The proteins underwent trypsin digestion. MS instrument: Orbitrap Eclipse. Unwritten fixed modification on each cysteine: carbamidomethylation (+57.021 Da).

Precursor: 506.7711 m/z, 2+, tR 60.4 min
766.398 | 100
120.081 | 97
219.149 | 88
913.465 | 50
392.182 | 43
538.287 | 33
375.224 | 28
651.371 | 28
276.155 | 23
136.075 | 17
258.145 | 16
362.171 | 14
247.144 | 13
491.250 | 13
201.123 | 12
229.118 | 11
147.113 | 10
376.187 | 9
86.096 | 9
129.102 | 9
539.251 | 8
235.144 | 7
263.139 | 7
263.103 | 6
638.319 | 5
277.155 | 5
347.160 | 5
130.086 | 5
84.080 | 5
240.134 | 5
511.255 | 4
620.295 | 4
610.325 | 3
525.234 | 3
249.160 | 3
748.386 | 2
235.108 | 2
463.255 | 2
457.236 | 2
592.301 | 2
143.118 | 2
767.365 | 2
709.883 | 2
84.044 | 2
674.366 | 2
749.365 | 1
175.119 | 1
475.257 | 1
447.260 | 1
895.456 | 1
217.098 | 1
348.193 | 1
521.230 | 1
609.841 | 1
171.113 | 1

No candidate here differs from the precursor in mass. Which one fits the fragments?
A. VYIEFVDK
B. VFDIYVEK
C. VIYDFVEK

B fits best. Matches (b and y ions) = 4 for A, 12 for B and 7 for C.

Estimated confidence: confident, 99%
Ions assigned: 84.044 is imm. E-H2O | 84.080 is imm. K-NH3 | 86.096 is imm. L/I | 120.081 is imm. F | 129.102 is y1-H2O | 130.086 is y1-NH3 | 136.075 is imm. Y | 147.113 is y1 | 201.123 is int(DI-CO) | 219.149 is a2 | 229.118 is int(DI) | 235.108 is int(FD-CO) | 235.144 is int(YV-CO) | 247.144 is b2 | 249.160 is int(IY-CO) | 258.145 is y2-H2O | 263.103 is int(FD) | 263.139 is int(YV) | 276.155 is y2 | 277.155 is int(IY) | 362.171 is b3 | 375.224 is y3 | 376.187 is int(FDI) | 392.182 is int(DIY) | 447.260 is a4 | 457.236 is y7^2+ | 475.257 is b4 | 491.250 is int(DIYV) | 538.287 is y4 | 539.251 is int(FDIY) | 610.325 is a5 | 638.319 is b5 | 651.371 is y5 | 748.386 is y6-H2O | 749.365 is y6-NH3 | 766.398 is y6 | 895.456 is y7-H2O | 913.465 is y7